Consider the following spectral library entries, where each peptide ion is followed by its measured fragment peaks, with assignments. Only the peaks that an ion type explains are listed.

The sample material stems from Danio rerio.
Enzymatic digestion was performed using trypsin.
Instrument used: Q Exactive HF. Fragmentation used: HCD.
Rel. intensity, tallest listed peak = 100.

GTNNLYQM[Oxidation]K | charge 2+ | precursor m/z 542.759
141.066 17 b2-H2O
147.113 17 y1
159.076 17 b2
229.093 16 internal-NN
230.150 7 y2-CH4SO
255.109 8 b3-H2O
276.136 11 y2-H2O
294.147 39 y2
370.136 17 b4-NH3
404.196 26 y3-H2O
405.181 22 y3-NH3
422.206 19 y3
472.250 9 a5
483.216 12 b5-NH3
500.241 9 b5
521.272 38 y4-CH4SO
585.269 100 y4
634.353 12 y5-CH4SO
698.352 28 y5
812.394 24 y6
926.437 18 y7
Match confidence: 99%

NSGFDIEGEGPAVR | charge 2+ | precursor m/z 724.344
174.088 13 a2
175.119 25 y1
202.082 43 b2
259.103 34 b3
499.298 36 y5
685.365 57 y7
814.403 100 y8
927.494 28 y9
1042.521 64 y10
1189.585 16 y11
1246.588 26 y12
Match confidence: 99%